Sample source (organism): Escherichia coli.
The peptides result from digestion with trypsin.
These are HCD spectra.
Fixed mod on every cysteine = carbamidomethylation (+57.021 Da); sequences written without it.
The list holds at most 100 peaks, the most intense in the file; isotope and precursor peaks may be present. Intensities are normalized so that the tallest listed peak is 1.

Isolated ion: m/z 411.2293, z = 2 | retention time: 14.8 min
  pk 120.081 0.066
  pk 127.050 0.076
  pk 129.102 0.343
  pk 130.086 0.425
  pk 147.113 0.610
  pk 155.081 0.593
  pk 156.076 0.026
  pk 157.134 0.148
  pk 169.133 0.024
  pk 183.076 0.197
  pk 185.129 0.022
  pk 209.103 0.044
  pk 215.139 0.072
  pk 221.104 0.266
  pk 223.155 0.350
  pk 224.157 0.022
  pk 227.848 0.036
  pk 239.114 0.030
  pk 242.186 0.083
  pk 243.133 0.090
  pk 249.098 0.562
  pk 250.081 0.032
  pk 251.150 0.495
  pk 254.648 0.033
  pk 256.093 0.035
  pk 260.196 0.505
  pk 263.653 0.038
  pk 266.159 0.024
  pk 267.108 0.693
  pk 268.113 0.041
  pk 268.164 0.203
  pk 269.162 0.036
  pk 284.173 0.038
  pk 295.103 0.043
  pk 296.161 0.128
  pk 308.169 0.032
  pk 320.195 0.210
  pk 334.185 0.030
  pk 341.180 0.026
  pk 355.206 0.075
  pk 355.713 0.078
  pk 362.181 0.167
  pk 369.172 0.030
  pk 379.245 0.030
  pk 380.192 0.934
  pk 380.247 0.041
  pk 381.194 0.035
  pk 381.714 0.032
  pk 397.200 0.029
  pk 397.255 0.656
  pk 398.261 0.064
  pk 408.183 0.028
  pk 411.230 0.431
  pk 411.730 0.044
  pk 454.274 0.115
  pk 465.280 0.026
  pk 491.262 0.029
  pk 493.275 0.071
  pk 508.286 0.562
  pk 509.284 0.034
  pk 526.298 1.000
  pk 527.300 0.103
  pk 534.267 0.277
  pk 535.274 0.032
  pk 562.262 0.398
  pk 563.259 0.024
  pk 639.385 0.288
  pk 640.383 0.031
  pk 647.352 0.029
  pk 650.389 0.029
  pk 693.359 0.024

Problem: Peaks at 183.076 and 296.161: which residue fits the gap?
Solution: The gap amounts to 113.085; the matching residue is leucine or isoleucine (L/I) at residue mass 113.084.

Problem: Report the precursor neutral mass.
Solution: The neutral mass is 820.444 Da, from (m/z − 1.00728) × 2.

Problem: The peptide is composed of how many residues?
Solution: It has 7 residues.

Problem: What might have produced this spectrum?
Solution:
- [Gln->pyro-Glu]-QAIEHIK - 99%

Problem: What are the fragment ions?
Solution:
- y1-H2O+, 129.102
- y1-NH3+, 130.086
- y1+, 147.113
- a2+, 155.081
- internal-AI-CO, 157.134
- b2+, 183.076
- internal-AI, 185.129
- internal-IE-CO, 215.139
- internal-HI-CO, 223.155
- internal-HI-CO isotope, 224.157
- internal-EH-CO, 239.114
- y2-H2O+, 242.186
- internal-IE, 243.133
- internal-EH-H2O, 249.098
- internal-HI, 251.150
- y4-H2O++, 254.648
- y2+, 260.196
- y4++, 263.653
- internal-EH, 267.108
- internal-EH isotope, 268.113
- a3+, 268.164
- b3+, 296.161
- y5++, 320.195
- y6++, 355.713
- internal-IEH-H2O, 362.181
- y3-H2O+, 379.245
- internal-IEH, 380.192
- internal-IEH isotope, 381.194
- y3+, 397.255
- y3+ isotope, 398.261
- precursor++, 411.230
- precursor++ isotope, 411.730
- internal-IEHI, 493.275
- y4-H2O+, 508.286
- y4+, 526.298
- y4+ isotope, 527.300
- a5+, 534.267
- a5+ isotope, 535.274
- b5+, 562.262
- y5+, 639.385
- y5+ isotope, 640.383

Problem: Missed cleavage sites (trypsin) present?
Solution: None.

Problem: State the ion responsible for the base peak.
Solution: m/z 526.298: y4+, the last 4 residues (EHIK), charge 1+.

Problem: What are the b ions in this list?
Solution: b2, b3 and b5.

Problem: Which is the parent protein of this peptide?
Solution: Toxin-antitoxin biofilm protein TabA (tabA, P0AF96), residues 19 to 25.